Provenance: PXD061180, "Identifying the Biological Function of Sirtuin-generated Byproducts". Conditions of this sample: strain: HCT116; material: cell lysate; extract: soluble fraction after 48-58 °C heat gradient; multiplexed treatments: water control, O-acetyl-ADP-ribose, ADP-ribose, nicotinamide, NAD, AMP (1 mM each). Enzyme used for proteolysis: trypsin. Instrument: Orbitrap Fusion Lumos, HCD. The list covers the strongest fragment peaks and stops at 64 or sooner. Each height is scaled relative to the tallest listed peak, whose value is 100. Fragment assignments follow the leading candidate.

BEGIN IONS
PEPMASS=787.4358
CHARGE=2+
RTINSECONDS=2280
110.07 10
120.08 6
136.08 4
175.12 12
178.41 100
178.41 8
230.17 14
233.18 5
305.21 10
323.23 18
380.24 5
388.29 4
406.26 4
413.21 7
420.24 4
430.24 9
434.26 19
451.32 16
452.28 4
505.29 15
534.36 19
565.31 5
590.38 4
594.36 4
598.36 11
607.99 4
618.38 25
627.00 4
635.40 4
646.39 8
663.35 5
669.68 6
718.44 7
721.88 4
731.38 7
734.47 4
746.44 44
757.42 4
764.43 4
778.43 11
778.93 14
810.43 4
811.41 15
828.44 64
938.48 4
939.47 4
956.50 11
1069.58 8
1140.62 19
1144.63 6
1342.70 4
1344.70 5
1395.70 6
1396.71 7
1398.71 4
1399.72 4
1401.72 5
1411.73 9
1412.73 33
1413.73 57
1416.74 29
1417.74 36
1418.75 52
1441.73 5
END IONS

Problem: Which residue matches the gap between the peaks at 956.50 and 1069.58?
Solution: Gap: 113.08 | Match: leucine or isoleucine (L/I) | Residue mass: 113.08

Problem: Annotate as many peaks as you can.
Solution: y(1) = 175.12; y(4) = 430.24; y(7) = 731.38; y(8) = 828.44; y(9) = 956.50; y(10) = 1069.58; y(11) = 1140.62; b(1) = 434.26; b(2) = 505.29; b(3) = 618.38; b(4) = 746.44; b(8) = 1144.63; y(4)-NH3 = 413.21; y(8)-H2O = 810.43; y(8)-NH3 = 811.41; y(9)-H2O = 938.48; y(9)-NH3 = 939.47; a(1) = 406.26; a(3) = 590.38; a(4) = 718.44; precursor-H2O++ = 778.43; precursor-NH3++ = 778.93; immonium F = 120.08; whole tag = 305.21

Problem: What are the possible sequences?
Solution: [TMTpro]-EALQPPGFPSAR (99%)